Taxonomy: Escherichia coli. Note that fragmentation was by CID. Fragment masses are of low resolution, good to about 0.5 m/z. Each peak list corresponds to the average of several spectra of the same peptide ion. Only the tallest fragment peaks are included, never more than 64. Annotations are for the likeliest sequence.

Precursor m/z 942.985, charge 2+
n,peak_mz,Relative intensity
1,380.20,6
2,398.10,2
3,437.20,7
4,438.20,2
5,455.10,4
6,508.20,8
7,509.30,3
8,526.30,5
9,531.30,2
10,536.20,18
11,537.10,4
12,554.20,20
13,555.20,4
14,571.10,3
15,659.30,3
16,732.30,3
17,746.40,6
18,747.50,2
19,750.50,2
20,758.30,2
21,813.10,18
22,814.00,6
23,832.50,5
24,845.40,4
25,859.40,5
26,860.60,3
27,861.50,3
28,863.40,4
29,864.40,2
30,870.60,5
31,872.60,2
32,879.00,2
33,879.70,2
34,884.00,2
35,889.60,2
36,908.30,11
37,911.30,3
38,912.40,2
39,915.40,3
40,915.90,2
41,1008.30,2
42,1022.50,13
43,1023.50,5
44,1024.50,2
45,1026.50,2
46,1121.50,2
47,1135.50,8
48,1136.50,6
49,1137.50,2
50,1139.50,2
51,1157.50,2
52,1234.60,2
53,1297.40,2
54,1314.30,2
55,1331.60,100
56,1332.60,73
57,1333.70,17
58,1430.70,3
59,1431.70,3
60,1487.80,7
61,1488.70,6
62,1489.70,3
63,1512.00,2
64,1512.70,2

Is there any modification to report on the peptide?
No modification to report.

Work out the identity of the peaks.
380.20 = b3-H2O | 398.10 = b3 | 437.20 = b4-H2O | 438.20 = b4-H2O isotope | 455.10 = b4 | 526.30 = a5 | 531.30 = y4 | 536.20 = b5-H2O | 537.10 = b5-H2O isotope | 554.20 = b5 | 555.20 = b5 isotope | 659.30 = y5 | 732.30 = b7-H2O | 746.40 = y6 | 747.50 = y6 isotope | 813.10 = y14(2+) | 845.40 = b8-H2O | 859.40 = y7 | 860.60 = y7 isotope | 863.40 = b8 | 864.40 = b8 isotope | 1022.50 = y8 | 1023.50 = y8 isotope | 1026.50 = b9 | 1121.50 = b10-H2O | 1135.50 = y9 | 1136.50 = y9 isotope | 1331.60 = y11 | 1332.60 = y11 isotope | 1430.70 = y12 | 1487.80 = y13 | 1488.70 = y13 isotope

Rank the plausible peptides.
EMHGVPVIYLSQLNER
Match probability: 99%

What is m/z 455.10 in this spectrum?
The m/z 455.10 peak is b4, meaning the first 4 residues (EMHG), charge 1+.

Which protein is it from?
UDP-N-acetylmuramoyl-L-alanyl-D-glutamate--2,6-diaminopimelate ligase (murE, P22188), residues 78 to 93.

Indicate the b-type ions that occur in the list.
b3, b4, b5, b8 and b9.